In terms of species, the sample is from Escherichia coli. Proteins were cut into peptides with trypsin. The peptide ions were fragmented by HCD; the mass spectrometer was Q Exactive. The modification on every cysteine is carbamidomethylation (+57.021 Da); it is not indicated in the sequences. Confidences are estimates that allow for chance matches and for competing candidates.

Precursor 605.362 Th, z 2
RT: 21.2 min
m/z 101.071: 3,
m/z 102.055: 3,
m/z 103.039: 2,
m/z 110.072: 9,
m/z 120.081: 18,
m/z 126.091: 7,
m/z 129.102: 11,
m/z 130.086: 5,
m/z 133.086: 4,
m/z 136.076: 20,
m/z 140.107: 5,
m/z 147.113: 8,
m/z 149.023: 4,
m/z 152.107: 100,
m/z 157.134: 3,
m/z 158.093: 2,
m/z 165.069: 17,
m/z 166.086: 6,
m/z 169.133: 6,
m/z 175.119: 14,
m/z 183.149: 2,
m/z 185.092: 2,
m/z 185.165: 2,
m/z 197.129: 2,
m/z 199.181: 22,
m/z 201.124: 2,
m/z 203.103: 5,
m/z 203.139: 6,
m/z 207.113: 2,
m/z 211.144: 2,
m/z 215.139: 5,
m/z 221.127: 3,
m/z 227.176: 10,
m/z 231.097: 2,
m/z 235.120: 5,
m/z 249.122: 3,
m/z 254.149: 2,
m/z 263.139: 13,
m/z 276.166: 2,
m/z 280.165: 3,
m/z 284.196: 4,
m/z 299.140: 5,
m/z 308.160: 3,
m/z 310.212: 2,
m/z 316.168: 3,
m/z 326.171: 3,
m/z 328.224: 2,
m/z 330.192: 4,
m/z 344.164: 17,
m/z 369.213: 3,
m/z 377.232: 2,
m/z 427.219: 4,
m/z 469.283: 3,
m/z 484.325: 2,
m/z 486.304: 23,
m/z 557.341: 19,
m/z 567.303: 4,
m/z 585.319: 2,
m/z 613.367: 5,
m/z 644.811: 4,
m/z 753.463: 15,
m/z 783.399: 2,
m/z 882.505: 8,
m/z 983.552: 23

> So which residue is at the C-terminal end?
R, arginine.

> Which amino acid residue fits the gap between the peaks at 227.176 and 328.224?
A difference of 101.048 is observed; it matches threonine (T), residue mass 101.048.

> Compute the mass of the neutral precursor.
The expression (m/z − 1.00728) × 2 evaluates to 1208.709 Da.

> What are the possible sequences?
LLTEK(cr)APLTR
Reliability: 99%
Other candidates: none close

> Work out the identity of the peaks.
{"175.119": "y1", "276.166": "y2", "486.304": "y4", "557.341": "y5", "753.463": "y6", "377.232": "y6++", "882.505": "y7", "983.552": "y8", "227.176": "b2", "328.224": "b3", "158.093": "y1-NH3", "310.212": "b3-H2O", "199.181": "a2", "427.219": "int(TEK(cr))", "102.055": "immonium E"}

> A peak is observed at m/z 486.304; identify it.
Identity of m/z 486.304: y4 - the last 4 residues (PLTR), charge 1+.

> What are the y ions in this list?
y1, y2, y4, y5, y6, y7 and y8.